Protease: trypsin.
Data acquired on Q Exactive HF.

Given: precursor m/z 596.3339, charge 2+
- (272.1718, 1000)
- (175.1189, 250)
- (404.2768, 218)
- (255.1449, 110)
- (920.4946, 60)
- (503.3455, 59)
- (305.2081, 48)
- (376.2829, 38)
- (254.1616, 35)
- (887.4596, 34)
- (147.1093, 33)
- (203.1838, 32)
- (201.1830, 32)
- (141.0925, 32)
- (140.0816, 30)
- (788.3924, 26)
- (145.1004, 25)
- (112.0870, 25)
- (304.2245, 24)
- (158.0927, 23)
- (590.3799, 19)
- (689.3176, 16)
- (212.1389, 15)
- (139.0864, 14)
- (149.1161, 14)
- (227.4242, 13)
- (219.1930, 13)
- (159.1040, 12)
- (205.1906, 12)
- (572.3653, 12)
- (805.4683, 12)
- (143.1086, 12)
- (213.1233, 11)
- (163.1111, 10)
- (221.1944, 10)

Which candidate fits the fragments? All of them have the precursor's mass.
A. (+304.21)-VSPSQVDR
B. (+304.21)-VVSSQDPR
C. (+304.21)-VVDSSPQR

B

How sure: 0.99
Peaks accounted for: 272.17 = y2, 175.12 = y1, 404.28 = b1, 255.14 = y2-NH3, 920.49 = b6, 503.35 = b2, 376.28 = a1, 254.16 = y2-H2O, 788.39 = y7, 112.09 = imm R-NH3, 158.09 = y1-NH3, 590.38 = b3, 689.32 = y6, 572.37 = b3-H2O, 805.47 = b5